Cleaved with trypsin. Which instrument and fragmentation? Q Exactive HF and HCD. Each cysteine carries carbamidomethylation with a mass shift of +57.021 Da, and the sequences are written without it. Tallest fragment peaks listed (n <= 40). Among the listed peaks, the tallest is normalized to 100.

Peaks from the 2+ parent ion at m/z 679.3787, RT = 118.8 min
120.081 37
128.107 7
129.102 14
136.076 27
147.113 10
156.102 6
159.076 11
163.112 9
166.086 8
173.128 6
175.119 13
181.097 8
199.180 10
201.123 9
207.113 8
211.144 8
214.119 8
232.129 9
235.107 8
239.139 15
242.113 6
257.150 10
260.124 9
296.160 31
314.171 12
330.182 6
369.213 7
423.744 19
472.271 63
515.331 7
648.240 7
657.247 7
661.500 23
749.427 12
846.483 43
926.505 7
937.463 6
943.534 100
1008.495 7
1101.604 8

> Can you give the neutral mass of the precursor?
Take the m/z, subtract 1.00728, multiply what remains by 2, and you get 1356.743 Da.

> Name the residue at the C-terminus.
R (arginine).

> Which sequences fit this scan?
[Acetyl]-LTGTPPAYLINR (prob. 90%)

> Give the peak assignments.
128.107 a1
136.076 imm. Y
156.102 b1
159.076 internal TG
175.119 y1
207.113 internal AY-CO
235.107 internal AY
239.139 b2-H2O
242.113 internal TGT-H2O
257.150 b2
260.124 internal TGT
296.160 b3-H2O
314.171 b3
423.744 y7(2+)
472.271 y8(2+)
515.331 y4
749.427 y6
846.483 y7
926.505 y8-NH3
943.534 y8
1101.604 y10

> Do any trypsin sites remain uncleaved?
No missed sites.

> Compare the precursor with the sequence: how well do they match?
Computed m/z 679.3774, giving +2.0 ppm error.

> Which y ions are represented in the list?
y1, y4, y6, y7, y8 and y10.

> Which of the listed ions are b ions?
b1, b2 and b3.